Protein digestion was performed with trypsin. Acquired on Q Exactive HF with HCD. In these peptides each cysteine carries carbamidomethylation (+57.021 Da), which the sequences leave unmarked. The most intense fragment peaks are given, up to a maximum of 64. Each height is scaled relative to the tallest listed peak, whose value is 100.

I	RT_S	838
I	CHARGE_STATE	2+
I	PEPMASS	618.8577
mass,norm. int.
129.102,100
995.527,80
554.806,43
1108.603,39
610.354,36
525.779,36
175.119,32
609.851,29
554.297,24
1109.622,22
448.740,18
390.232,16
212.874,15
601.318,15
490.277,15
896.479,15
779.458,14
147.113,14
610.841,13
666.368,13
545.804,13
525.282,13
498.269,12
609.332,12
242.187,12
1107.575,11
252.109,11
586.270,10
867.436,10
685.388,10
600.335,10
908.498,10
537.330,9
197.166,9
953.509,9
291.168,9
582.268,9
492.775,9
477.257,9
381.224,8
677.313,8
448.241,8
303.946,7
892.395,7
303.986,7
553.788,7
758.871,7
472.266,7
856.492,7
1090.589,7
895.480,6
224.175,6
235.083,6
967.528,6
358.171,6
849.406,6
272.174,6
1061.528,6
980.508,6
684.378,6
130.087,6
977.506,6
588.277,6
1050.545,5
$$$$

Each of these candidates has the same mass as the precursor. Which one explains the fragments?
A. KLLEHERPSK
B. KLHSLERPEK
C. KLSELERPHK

Selected: C, KLSELERPHK. The matched b and y ions number 8 for A, 8 for B and 15 for C.

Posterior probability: 0.99
Peak labels:
129.102 y1-H2O
995.527 y8
554.806 y9^2+
1108.603 y9
610.354 precursor-NH3^2+
609.851 precursor-H2O^2+
390.232 y6^2+
779.458 y6
147.113 y1
666.368 y5
545.804 b9^2+
498.269 y8^2+
242.187 b2
908.498 y7
537.330 y4
381.224 y3
856.492 b7
1090.589 b9
224.175 b2-H2O
130.087 y1-NH3
977.506 y8-H2O